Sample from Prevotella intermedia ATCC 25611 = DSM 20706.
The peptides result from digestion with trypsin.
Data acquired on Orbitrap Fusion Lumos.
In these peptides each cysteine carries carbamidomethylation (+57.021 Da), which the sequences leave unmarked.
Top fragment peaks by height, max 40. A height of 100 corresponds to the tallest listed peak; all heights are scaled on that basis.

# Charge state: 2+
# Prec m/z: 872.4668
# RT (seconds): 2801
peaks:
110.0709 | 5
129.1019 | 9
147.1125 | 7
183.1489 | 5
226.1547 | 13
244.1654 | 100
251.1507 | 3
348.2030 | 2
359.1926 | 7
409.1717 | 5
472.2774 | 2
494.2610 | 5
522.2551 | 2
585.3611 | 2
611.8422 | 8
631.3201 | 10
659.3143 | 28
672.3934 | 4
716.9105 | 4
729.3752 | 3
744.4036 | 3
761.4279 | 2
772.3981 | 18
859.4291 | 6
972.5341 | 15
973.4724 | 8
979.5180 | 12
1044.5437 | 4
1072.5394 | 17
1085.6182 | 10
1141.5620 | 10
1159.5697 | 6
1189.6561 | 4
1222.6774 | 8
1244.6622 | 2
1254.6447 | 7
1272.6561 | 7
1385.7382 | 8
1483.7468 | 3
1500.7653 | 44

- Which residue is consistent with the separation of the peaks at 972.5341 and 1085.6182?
  The observed gap, 113.0841, agrees with the residue mass of leucine or isoleucine (L/I), 113.0841.

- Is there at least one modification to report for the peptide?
  Yes, cyclisation to pyroglutamate on the N-terminus.

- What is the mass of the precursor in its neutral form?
  That works out to 1742.919 Da: (m/z − 1.00728) × 2.

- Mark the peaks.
  147.1125: y1 +K, 244.1654: y2 +P, 359.1926: y3 +D, 472.2774: y4 +I, 585.3611: y5 +L, 672.3934: y6 +S, 972.5341: y9 +SNV, 1085.6182: y10 +I, 1222.6774: y11 +H, 611.8422: y11(2+), 716.9105: y13(2+) +PI, 409.1717: b4, 522.2551: b5 +I, 659.3143: b6 +H, 772.3981: b7 +I, 859.4291: b8 +S, 973.4724: b9 +N, 1072.5394: b10 +V, 1159.5697: b11 +S, 1272.6561: b12 +L, 1385.7382: b13 +I, 1500.7653: b14 +D, 129.1019: y1-H2O, 226.1547: y2-H2O, 1141.5620: b11-H2O, 1254.6447: b12-H2O, 1483.7468: b14-NH3, 494.2610: a5, 631.3201: a6, 744.4036: a7, 1044.5437: a10, 1244.6622: a12, 251.1507: internal IH, 348.2030: internal PIH, 110.0709: H immonium

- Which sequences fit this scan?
  * [Gln->pyro-Glu]-QEAPIHISNVSLIDPK 99%

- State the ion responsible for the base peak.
  Assignment for m/z 244.1654: y2, i.e. the last 2 residues (PK), charge 1+.

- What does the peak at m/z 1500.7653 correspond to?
  The ion b14 accounts for m/z 1500.7653: the first 14 residues (QEAPIHISNVSLID), charge 1+.